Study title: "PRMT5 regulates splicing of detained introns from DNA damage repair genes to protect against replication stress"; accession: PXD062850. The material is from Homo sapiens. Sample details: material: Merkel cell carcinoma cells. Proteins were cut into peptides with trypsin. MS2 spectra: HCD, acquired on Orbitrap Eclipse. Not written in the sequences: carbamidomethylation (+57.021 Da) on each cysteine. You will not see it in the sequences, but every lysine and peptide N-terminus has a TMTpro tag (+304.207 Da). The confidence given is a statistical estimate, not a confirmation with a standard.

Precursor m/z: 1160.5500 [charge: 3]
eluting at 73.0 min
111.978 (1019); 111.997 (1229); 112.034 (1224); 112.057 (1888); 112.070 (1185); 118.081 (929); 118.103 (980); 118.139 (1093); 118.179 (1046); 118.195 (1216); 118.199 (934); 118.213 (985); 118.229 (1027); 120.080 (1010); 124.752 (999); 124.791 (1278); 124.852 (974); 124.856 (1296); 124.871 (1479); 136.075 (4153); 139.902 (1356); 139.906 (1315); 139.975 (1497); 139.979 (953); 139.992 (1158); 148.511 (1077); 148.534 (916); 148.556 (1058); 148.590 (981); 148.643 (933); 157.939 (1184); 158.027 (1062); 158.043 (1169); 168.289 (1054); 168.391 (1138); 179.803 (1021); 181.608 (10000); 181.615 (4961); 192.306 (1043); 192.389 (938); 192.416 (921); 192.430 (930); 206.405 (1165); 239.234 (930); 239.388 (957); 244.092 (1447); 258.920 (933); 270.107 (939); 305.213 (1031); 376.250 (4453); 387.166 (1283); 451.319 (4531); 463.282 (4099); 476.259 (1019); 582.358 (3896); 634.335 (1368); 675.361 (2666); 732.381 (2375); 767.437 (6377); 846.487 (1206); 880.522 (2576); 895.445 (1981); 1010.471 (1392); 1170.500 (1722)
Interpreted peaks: 451.319 = y1 +K | 582.358 = y2 +M | 767.437 = y4 +GQ | 880.522 = y5 +I | 376.250 = b1 +A | 463.282 = b2 +S | 675.361 = b4 +PD | 732.381 = b5 +G | 895.445 = b6 +Y | 1010.471 = b7 +D | 1170.500 = b8 +C | 244.092 = internal-GGE | 270.107 = internal-PDG | 120.080 = imm F | 136.075 = imm Y | 305.213 = cleaved tag
Plausible peptides:
  ASPDGYDCYFDNVGGEFSNTVIGQMK (probable, 90%)
Mods: only the fixed ones
Elemental formula: C140[13C]14H229N33[15N]4O50S2
Theoretical neutral mass: 3478.6307 Da
Error: -0.7 ppm
Bonds covered: 11 of 25
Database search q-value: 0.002
Taxon: Homo sapiens
Neutral mass: 3478.628 Da
Order not shown by the fragments: P3-D4, Y9-V21, G23-Q24